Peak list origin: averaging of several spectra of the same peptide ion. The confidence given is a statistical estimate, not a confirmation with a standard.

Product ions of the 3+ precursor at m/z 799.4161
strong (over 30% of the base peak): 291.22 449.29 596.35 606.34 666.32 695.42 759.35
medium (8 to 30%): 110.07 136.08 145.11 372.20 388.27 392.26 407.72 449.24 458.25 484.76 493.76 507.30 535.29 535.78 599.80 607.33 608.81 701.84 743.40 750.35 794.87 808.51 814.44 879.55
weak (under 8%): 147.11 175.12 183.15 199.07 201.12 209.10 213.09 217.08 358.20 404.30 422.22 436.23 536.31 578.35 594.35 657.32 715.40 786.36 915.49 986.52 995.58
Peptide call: (+144.10)-YNLAHATATEDADALVFGTK(+144.10) (0.99)
Modifications: an iTRAQ 4-plex tag on the N-terminus and an iTRAQ 4-plex tag on K20
Intensity explained: 88%
Order not shown by the fragments: Y1-N2, L3-A4, T9-E10
Ions assigned: y4 596.35; b13^2 759.35; y3 449.29; y1 291.22; y5 695.42; b4 606.34; b11^2 666.32; b5^2 372.20; b14^2 794.87; cleaved tag 145.11; immonium H 110.07; b7-H2O^2 449.24; b4 isotope 607.33; y2 392.26; immonium Y 136.08; b5 743.40; y6 808.51; b7^2 458.25; b13-H2O^2 750.35; b6^2 407.72; b8-H2O^2 484.76; b6 814.44; b12^2 701.84; b8^2 493.76; y7 879.55; b10^2 608.81; a3 507.30; b10-H2O^2 599.80; y4-H2O 578.35; b2 422.22; a5 715.40; b11-H2O^2 657.32; b7 915.49; b8 986.52; int. NLAH 436.23; int. AH 209.10; b14-NH3^2 786.36

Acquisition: Organism: Plasmodium falciparum. Frag. method: HCD.